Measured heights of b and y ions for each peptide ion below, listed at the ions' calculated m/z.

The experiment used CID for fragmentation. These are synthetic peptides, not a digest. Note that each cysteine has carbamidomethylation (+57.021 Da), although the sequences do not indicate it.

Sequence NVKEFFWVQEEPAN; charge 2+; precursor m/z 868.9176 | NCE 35
<peaks>
	301.151 : 365 "y3"
	342.214 : 13 "b3"
	430.193 : 80 "y4"
	471.256 : 40 "b4"
	559.236 : 61 "y5"
	618.325 : 157 "b5"
	654.325 : 47 "b10++"
	687.294 : 599 "y6"
	718.846 : 55 "b11++"
	762.362 : 88 "y12++"
	765.393 : 421 "b6"
	767.372 : 42 "b12++"
	786.363 : 388 "y7"
	802.891 : 253 "b13++"
	811.896 : 20 "y13++"
	951.472 : 399 "b7"
	972.442 : 436 "y8"
	1050.541 : 999 "b8"
	1119.510 : 179 "y9"
	1178.599 : 227 "b9"
	1266.579 : 35 "y10"
	1307.642 : 220 "b10"
	1395.622 : 39 "y11"
	1436.684 : 901 "b11"
	1523.717 : 36 "y12"
	1604.774 : 7 "b13"
	1622.785 : 1 "y13"
</peaks>

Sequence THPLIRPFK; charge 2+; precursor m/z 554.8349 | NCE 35
<peaks>
	225.129 : 1 "b4++"
	239.114 : 341 "b2"
	274.171 : 1 "y4++"
	294.181 : 1 "y2"
	336.167 : 5 "b3"
	359.722 : 1 "b6++"
	387.255 : 1 "y6++"
	391.234 : 13 "y3"
	408.248 : 1 "b7++"
	435.782 : 70 "y7++"
	449.251 : 12 "b4"
	481.782 : 7 "b8++"
	504.311 : 20 "y8++"
	547.335 : 18 "y4"
	562.335 : 4 "b5"
	660.419 : 19 "y5"
	718.436 : 15 "b6"
	773.503 : 17 "y6"
	815.489 : 1 "b7"
	870.556 : 999 "y7"
	962.557 : 7 "b8"
</peaks>

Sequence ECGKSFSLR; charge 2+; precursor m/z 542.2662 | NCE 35
<peaks>
	175.119 : 55 "y1"
	238.102 : 8 "b4++"
	288.203 : 20 "y2"
	290.081 : 24 "b2"
	305.171 : 3 "y5++"
	347.102 : 22 "b3"
	355.152 : 12 "b6++"
	369.219 : 21 "y6++"
	375.235 : 65 "y3"
	397.730 : 67 "y7++"
	398.668 : 3 "b7++"
	477.745 : 999 "y8++"
	522.303 : 117 "y4"
	562.229 : 13 "b5"
	609.336 : 291 "y5"
	709.297 : 29 "b6"
	737.430 : 35 "y6"
	794.452 : 167 "y7"
	796.329 : 7 "b7"
	909.413 : 39 "b8"
	954.483 : 36 "y8"
</peaks>

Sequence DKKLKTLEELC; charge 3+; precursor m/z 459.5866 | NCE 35
<peaks>
	179.048 : 144 "y1"
	243.158 : 2 "b4++"
	244.129 : 5 "b2"
	292.133 : 23 "y2"
	307.205 : 3 "b5++"
	357.729 : 2 "b6++"
	372.224 : 10 "b3"
	414.271 : 11 "b7++"
	421.175 : 35 "y3"
	446.726 : 2 "y7++"
	478.792 : 22 "b8++"
	485.308 : 16 "b4"
	503.268 : 2 "y8++"
	543.314 : 68 "b9++"
	550.218 : 4 "y4"
	567.315 : 12 "y9++"
	599.856 : 999 "b10++"
	613.403 : 5 "b5"
	631.363 : 2 "y10++"
	663.302 : 1 "y5"
	714.451 : 16 "b6"
	764.349 : 1 "y6"
	827.535 : 7 "b7"
	892.444 : 1 "y7"
	956.578 : 8 "b8"
	1005.529 : 1 "y8"
	1085.620 : 1 "b9"
</peaks>

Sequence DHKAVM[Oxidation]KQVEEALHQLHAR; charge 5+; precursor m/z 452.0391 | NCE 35
<peaks>
	127.734 : 3 "b3+++"
	151.413 : 2 "b4+++"
	166.105 : 25 "y4+++"
	175.119 : 191 "y1"
	184.436 : 10 "b5+++"
	191.098 : 11 "b3++"
	192.111 : 52 "y3++"
	226.616 : 41 "b4++"
	233.448 : 48 "b6+++"
	246.156 : 210 "y2"
	248.653 : 92 "y4++"
	253.093 : 277 "b2"
	254.477 : 132 "y6+++"
	276.146 : 88 "b7+++"
	276.150 : 88 "b5++"
	292.172 : 115 "y7+++"
	312.682 : 168 "y5++"
	315.851 : 203 "y8+++"
	318.832 : 74 "b8+++"
	351.855 : 132 "b9+++"
	381.188 : 776 "b3"
	381.212 : 776 "y6++"
	383.215 : 631 "y3"
	394.869 : 366 "b10+++"
	401.879 : 173 "y10+++"
	413.716 : 410 "b7++"
	434.902 : 199 "y11+++"
	437.754 : 802 "y7++"
	437.884 : 802 "b11+++"
	452.225 : 11 "b4"
	461.563 : 103 "b12+++"
	473.272 : 704 "y8++"
	477.588 : 268 "y12+++"
	477.745 : 268 "b8++"
	496.299 : 625 "y4"
	499.257 : 120 "b13+++"
	520.286 : 326 "y13+++"
	527.279 : 297 "b9++"
	537.794 : 999 "y9++"
	544.944 : 705 "b14+++"
	551.294 : 162 "b5"
	569.298 : 220 "y14+++"
	587.630 : 171 "b15+++"
	591.800 : 158 "b10++"
	602.315 : 444 "y10++"
	602.321 : 444 "y15+++"
	624.358 : 346 "y5"
	625.324 : 171 "b16+++"
	626.000 : 96 "y16+++"
	651.849 : 107 "y11++"
	656.322 : 63 "b11++"
	668.698 : 32 "y17+++"
	671.011 : 18 "b17+++"
	691.840 : 258 "b12++"
	694.690 : 20 "b18+++"
	698.329 : 67 "b6"
	714.385 : 9 "y18+++"
	715.879 : 38 "y12++"
	748.382 : 168 "b13++"
	761.417 : 70 "y6"
	779.926 : 14 "y13++"
	816.912 : 36 "b14++"
	826.424 : 19 "b7"
	853.444 : 4 "y14++"
	874.501 : 7 "y7"
	937.483 : 3 "b16++"
	938.497 : 3 "y16++"
	945.538 : 16 "y8"
	954.483 : 3 "b8"
	1002.544 : 1 "y17++"
	1053.551 : 3 "b9"
	1074.580 : 1 "y9"
	1203.623 : 1 "y10"
</peaks>

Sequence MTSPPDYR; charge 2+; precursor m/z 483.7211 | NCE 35
<peaks>
	175.119 : 32 "y1"
	233.095 : 472 "b2"
	275.635 : 11 "y4++"
	320.127 : 58 "b3"
	324.161 : 200 "y5++"
	338.182 : 296 "y2"
	367.677 : 383 "y6++"
	417.180 : 20 "b4"
	418.201 : 42 "y7++"
	453.209 : 67 "y3"
	514.233 : 3 "b5"
	550.262 : 95 "y4"
	629.260 : 175 "b6"
	647.315 : 554 "y5"
	734.347 : 999 "y6"
	792.323 : 21 "b7"
	835.394 : 142 "y7"
</peaks>

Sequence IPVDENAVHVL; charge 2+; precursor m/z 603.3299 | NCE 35
<peaks>
	211.144 : 29 "b2"
	231.170 : 22 "y2"
	310.213 : 17 "b3"
	368.229 : 94 "y3"
	391.214 : 1 "y7++"
	425.239 : 32 "b4"
	448.727 : 1 "y8++"
	467.298 : 43 "y4"
	488.248 : 999 "b9++"
	498.261 : 15 "y9++"
	537.783 : 667 "b10++"
	538.335 : 667 "y5"
	546.788 : 873 "y10++"
	554.282 : 20 "b5"
	652.378 : 34 "y6"
	668.325 : 11 "b6"
	739.362 : 20 "b7"
	781.420 : 43 "y7"
	838.430 : 111 "b8"
	896.447 : 145 "y8"
	975.489 : 64 "b9"
	995.516 : 108 "y9"
	1074.558 : 3 "b10"
	1092.568 : 42 "y10"
</peaks>

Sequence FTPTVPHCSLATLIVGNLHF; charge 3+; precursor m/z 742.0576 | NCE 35
<peaks>
	249.123 : 61 "b2"
	294.150 : 5 "y5++"
	303.145 : 57 "y2"
	343.685 : 9 "y6++"
	346.176 : 7 "b3"
	400.227 : 18 "y7++"
	416.229 : 41 "y3"
	456.769 : 23 "y8++"
	507.293 : 25 "y9++"
	514.237 : 23 "b9++"
	530.272 : 208 "y4"
	542.811 : 27 "y10++"
	546.292 : 43 "b5"
	570.779 : 54 "b10++"
	587.294 : 999 "y5"
	599.353 : 37 "y11++"
	606.298 : 62 "b11++"
	643.345 : 98 "b6"
	686.362 : 913 "y6"
	722.884 : 37 "y13++"
	769.905 : 539 "b14++"
	780.404 : 26 "b7"
	791.414 : 14 "y14++"
	799.446 : 575 "y7"
	819.440 : 952 "b15++"
	839.940 : 270 "y15++"
	847.950 : 316 "b16++"
	889.475 : 39 "y16++"
	904.972 : 78 "b17++"
	912.530 : 80 "y8"
	940.435 : 29 "b8"
	1013.578 : 51 "y9"
	1027.467 : 18 "b9"
	1030.043 : 43 "b19++"
	1039.049 : 16 "y19++"
	1084.615 : 33 "y10"
	1140.551 : 19 "b10"
	1197.699 : 4 "y11"
	1211.588 : 25 "b11"
	1284.731 : 4 "y12"
	1312.635 : 10 "b12"
	1425.719 : 9 "b13"
	1538.804 : 1 "b14"
	1678.873 : 1 "y15"
</peaks>